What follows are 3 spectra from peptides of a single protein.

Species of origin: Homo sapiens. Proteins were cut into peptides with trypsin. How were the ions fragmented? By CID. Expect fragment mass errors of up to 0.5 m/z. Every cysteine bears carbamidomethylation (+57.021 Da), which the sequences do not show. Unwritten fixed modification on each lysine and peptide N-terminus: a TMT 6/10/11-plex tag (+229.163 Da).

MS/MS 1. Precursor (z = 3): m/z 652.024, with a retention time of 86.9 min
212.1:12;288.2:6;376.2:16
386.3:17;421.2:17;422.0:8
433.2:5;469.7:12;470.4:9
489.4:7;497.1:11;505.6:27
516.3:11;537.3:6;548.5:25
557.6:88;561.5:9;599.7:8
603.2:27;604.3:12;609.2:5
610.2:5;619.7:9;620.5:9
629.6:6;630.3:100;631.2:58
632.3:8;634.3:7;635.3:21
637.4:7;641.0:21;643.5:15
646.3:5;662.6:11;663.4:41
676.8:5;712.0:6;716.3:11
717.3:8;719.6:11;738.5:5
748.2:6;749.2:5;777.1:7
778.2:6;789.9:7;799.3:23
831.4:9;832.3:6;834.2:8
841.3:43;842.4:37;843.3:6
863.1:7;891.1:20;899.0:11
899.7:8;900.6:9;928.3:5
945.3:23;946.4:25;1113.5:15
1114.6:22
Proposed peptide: GVPFPNPANDLSDLLR
Posterior probability: 99%
What each peak is: y(2) (288.2), y(4) (516.3), y(5) (603.2), y(6) (716.3), y(7) (831.4), y(8) (945.3), y(10) (1113.5), y(10)++ (557.6), y(12)++ (662.6), b(2) (386.3), b(4) (630.3), b(6) (841.3), b(6)++ (421.2), b(7)++ (469.7), b(8)++ (505.6), b(10)++ (619.7), y(5) M+1 (604.3), y(7) M+1 (832.3)

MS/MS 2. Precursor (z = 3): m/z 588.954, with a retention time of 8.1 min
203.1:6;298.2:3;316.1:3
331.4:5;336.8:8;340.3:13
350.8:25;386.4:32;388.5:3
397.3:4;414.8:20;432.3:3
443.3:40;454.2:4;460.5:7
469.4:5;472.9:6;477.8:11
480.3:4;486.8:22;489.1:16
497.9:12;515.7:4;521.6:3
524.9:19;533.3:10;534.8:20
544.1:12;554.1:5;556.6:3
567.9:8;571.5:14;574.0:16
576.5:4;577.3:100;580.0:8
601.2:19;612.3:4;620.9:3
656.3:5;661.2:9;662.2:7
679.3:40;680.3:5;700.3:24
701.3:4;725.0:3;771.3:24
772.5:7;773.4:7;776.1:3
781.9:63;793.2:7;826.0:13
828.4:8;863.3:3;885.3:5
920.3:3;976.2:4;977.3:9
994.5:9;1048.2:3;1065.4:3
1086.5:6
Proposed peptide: GAQDVAGGSNPGAHNPS
Posterior probability: 99%
What each peak is: y(2) (203.1), y(4) (454.2), y(7) (679.3), y(7)++ (340.3), y(8) (793.2), y(11)++ (497.9), y(12) (1065.4), y(12)++ (533.3), b(4) (601.2), b(5) (700.3), b(5)++ (350.8), b(6) (771.3), b(6)++ (386.4), b(7) (828.4), b(7)++ (414.8), b(8) (885.3), b(8)++ (443.3), b(9)++ (486.8), b(10) (1086.5), b(10)++ (544.1), b(12)++ (620.9), b(13)++ (656.3), b(15)++ (781.9), y(7)-H2O (661.2), y(9)-NH3 (863.3), y(10)-NH3 (920.3), y(11)-NH3 (977.3), b(9)-H2O++ (477.8), b(10)-H2O++ (534.8), y(11)-NH3++ or y(11)-H2O++ (489.1), y(7) M+1 (680.3), b(5) M+1 (701.3), b(6) M+1 (772.5)

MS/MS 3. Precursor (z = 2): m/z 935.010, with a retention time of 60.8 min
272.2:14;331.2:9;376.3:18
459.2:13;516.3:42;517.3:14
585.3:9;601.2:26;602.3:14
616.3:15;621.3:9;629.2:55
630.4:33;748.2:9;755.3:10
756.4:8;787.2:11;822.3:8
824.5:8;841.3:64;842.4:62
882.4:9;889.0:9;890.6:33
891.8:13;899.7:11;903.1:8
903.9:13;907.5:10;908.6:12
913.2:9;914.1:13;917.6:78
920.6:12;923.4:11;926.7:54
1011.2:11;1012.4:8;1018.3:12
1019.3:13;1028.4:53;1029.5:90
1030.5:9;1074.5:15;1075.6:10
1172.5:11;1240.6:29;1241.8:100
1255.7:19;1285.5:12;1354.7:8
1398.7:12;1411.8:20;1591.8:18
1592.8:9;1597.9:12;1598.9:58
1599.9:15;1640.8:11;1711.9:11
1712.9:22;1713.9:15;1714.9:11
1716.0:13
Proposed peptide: TQGLPDSWGIIAEPR
Posterior probability: 98%
What each peak is: y(2) (272.2), y(5) (585.3), y(7) (755.3), y(9) (1028.4), y(11) (1240.6), b(1) (331.2), b(2) (459.2), b(3) (516.3), b(4) (629.2), b(6) (841.3), y(8)-H2O (923.4), b(6)-NH3 (824.5), a(4) (601.2), b(3) M+1 (517.3)

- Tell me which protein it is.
  Insulin receptor substrate 4 (IRS4, O14654).

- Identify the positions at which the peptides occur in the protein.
  TQGLPDSWGIIAEPR (938-952), GVPFPNPANDLSDLLR (965-980), GAQDVAGGSNPGAHNPS (1177-1193).

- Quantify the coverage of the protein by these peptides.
  48 of 1257 residues, which is 4%.